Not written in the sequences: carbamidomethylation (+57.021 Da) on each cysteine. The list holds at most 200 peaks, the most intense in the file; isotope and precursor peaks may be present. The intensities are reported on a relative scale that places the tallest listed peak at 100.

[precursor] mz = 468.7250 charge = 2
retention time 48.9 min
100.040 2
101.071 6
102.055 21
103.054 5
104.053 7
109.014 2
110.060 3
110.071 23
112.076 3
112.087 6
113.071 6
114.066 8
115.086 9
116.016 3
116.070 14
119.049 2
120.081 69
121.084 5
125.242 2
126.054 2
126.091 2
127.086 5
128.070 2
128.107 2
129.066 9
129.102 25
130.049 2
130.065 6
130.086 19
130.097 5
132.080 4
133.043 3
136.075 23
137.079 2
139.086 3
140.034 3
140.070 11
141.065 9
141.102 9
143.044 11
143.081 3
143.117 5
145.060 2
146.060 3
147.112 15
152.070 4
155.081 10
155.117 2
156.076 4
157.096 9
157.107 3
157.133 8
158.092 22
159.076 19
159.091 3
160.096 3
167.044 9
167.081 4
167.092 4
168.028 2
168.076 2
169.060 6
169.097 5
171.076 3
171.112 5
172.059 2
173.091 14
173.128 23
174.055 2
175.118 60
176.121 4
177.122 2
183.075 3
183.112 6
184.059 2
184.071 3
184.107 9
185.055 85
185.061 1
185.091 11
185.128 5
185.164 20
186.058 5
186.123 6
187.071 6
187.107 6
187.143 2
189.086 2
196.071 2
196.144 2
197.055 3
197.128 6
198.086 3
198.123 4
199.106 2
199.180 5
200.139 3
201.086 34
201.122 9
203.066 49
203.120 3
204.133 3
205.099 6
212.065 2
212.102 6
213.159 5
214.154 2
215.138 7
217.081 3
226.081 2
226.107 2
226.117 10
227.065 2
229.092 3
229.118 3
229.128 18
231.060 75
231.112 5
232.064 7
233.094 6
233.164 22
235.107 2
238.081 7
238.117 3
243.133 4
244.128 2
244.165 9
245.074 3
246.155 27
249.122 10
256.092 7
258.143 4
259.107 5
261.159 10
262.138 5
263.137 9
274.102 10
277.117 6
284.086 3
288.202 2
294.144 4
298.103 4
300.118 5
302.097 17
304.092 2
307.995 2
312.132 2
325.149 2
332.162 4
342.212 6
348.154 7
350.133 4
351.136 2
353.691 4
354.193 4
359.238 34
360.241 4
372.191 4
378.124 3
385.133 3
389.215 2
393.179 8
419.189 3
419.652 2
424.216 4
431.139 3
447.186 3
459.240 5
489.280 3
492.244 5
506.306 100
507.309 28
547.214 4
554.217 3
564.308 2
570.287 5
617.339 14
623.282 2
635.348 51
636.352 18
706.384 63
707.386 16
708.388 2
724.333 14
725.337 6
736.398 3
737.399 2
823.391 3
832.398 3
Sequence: DDAEFLAR
Reliability: confident, 99%
PTMs: none
Molecular formula: C40H61N11O15
Calculated monoisotopic mass: 935.4349 Da
Mass error: +0.6 ppm
Matched intensity: 51%
Backbone bonds with an ion: 6 of 7
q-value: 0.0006
Observed mass: 935.435 Da
Residues the ladder does not order: none
Interpreted peaks:
* 506.306 = y4
* 231.060 = b2
* 120.081 = imm. F
* 706.384 = y6
* 175.118 = y1
* 635.348 = y5
* 203.066 = a2
* 359.238 = y3
* 201.086 = int(AE)
* 507.309 = y4 iso1
* 246.155 = y2
* 233.164 = int(FL-28)
* 158.092 = y1-17
* 102.055 = imm. E
* 159.076 = int(DA-28)
* 229.128 = y2-17
* 636.352 = y5 iso1
* 302.097 = b3
* 707.386 = y6 iso1
* 173.091 = int(AE-28)
* 617.339 = y5-18
* 261.159 = int(FL)
* 249.122 = int(EF-28)
* 274.102 = a3
* 157.133 = int(LA-28)
* 232.064 = b2 iso1
* 348.154 = int(AEF)
* 342.212 = y3-17
* 277.117 = int(EF)
* 187.071 = int(DA)
* 112.087 = imm. R-17
* 259.107 = int(EF-18)
* 121.084 = imm. F iso1
* 185.128 = int(LA)
* 176.121 = y1 iso1
* 360.241 = y3 iso1
* 284.086 = b3-18
* 431.139 = b4
* 489.280 = y4-17
* 183.075 = int(AE-18)
* 157.107 = y1-18
* 708.388 = y6 iso2

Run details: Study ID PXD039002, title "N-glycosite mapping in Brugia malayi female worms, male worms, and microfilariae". Source species: Brugia malayi. Digestion: trypsin. Recorded with HCD fragmentation (instrument: Q Exactive).